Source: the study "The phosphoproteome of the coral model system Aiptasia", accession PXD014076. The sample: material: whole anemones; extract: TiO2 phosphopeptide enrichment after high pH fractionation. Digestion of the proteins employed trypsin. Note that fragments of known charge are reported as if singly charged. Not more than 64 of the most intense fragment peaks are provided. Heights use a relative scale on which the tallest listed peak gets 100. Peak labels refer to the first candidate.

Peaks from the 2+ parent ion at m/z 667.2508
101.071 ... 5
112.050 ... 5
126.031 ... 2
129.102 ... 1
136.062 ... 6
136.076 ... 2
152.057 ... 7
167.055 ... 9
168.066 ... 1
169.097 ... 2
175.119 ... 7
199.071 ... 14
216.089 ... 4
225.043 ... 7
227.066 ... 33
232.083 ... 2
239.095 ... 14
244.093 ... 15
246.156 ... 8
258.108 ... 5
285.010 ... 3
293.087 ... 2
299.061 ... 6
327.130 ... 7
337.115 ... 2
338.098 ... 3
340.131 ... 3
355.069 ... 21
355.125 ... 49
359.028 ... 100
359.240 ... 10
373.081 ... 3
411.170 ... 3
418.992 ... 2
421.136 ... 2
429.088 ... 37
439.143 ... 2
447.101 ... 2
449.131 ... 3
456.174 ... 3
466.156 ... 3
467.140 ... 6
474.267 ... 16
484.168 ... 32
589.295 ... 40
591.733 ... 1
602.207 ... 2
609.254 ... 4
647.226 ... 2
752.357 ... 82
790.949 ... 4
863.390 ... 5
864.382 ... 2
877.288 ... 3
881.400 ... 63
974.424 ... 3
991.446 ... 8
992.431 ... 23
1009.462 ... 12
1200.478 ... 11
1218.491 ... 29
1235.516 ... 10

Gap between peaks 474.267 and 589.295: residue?
Difference 115.028, in line with aspartate (D) (residue mass 115.027).

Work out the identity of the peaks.
175.119	y1
246.156	y2
359.240	y3
474.267	y4
589.295	y5
752.357	y6
881.400	y7
1009.462	y8
863.390	y7-H2O
864.382	y7-NH3
991.446	y8-H2O
992.431	y8-NH3
227.066	b2-H3PO4
355.125	b3-H3PO4
484.168	b4-H3PO4
647.226	b5-H3PO4
877.288	b7-H3PO4
244.093	int(DQ)
258.108	int(QE)
101.071	imm Q
136.076	imm Y

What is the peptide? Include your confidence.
{"(ac)-S(ph)DQEYDDIAR": "99%"}